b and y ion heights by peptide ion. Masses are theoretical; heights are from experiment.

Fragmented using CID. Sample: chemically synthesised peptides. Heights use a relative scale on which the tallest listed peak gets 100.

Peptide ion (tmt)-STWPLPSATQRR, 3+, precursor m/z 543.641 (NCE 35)
604.329 / 100 b3
408.228 / 70 y7(2+)
815.448 / 51 y7
814.466 / 44 b5
727.901 / 39 b11(2+)
606.336 / 15 y10(2+)
418.250 / 14 b2
701.382 / 14 b4
175.119 / 11 y1
230.143 / 11 y3(2+)
513.296 / 11 y9(2+)
560.326 / 10 y4
656.860 / 9 y11(2+)
718.395 / 8 y6
459.279 / 5 y3
316.185 / 4 y5(2+)
317.202 / 4 b1
464.770 / 4 y8(2+)
631.363 / 4 y5
280.667 / 3 y4(2+)
331.220 / 2 y2
911.519 / 2 b6
928.532 / 2 y8
359.701 / 1 y6(2+)
1298.694 / 1 b10

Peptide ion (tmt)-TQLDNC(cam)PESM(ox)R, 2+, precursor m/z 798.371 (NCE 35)
687.387 / 100 b4
909.355 / 50 y7
961.461 / 25 b6
1187.556 / 25 b8

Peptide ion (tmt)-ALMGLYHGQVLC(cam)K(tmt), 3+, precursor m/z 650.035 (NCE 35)
600.823 / 100 b9(2+)
536.306 / 70 y2
508.283 / 61 b7(2+)
376.276 / 33 y1
878.501 / 32 b6
617.334 / 30 y8(2+)
933.539 / 30 y6
748.459 / 21 y4
545.332 / 19 b3
706.900 / 19 b11(2+)
535.803 / 18 y7(2+)
715.437 / 15 b5
786.915 / 15 b12(2+)
602.353 / 13 b4
824.449 / 10 y12(2+)
876.517 / 6 y5
767.907 / 5 y11(2+)
301.207 / 4 b1
1015.560 / 4 b7
1070.598 / 4 y7
414.291 / 3 b2
673.876 / 3 y9(2+)
702.387 / 3 y10(2+)
374.733 / 2 y4(2+)
1072.581 / 2 b8

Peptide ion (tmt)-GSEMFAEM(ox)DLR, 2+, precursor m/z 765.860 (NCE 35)
288.203 / 100 y2
1243.517 / 73 b9
1244.529 / 34 y10
981.455 / 33 b7
503.266 / 14 b3
781.375 / 12 b5
852.412 / 12 b6
634.307 / 10 b4
550.265 / 7 y4
1028.454 / 7 y8
1356.601 / 6 b10
374.224 / 3 b2
679.308 / 3 y5
750.345 / 3 y6
897.413 / 3 y7
1128.490 / 3 b8
287.192 / 2 b1
403.230 / 1 y3
1157.497 / 1 y9

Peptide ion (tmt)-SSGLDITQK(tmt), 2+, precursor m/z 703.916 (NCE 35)
689.367 / 100 b5
718.466 / 75 y4
605.382 / 26 y3
376.276 / 22 y1
833.493 / 18 y5
802.451 / 16 b6
504.334 / 14 y2
1090.631 / 14 y8
574.340 / 12 b4
1003.599 / 12 y7
1031.557 / 12 b8
903.498 / 11 b7
461.256 / 8 b3
317.202 / 6 b1
404.234 / 6 b2
545.819 / 5 y8(2+)
946.577 / 3 y6

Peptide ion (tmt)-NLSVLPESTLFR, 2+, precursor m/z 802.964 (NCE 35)
756.482 / 100 b5
849.446 / 79 y7
643.398 / 55 b4
1148.631 / 53 y10
962.531 / 47 y8
344.213 / 33 b1
457.297 / 28 b2
982.577 / 27 b7
1061.599 / 23 y9
1261.715 / 23 y11
1430.809 / 9 b11
1283.741 / 6 b10
1170.657 / 5 b9
1069.609 / 3 b8
853.534 / 2 b6
376.701 / 1 y6(2+)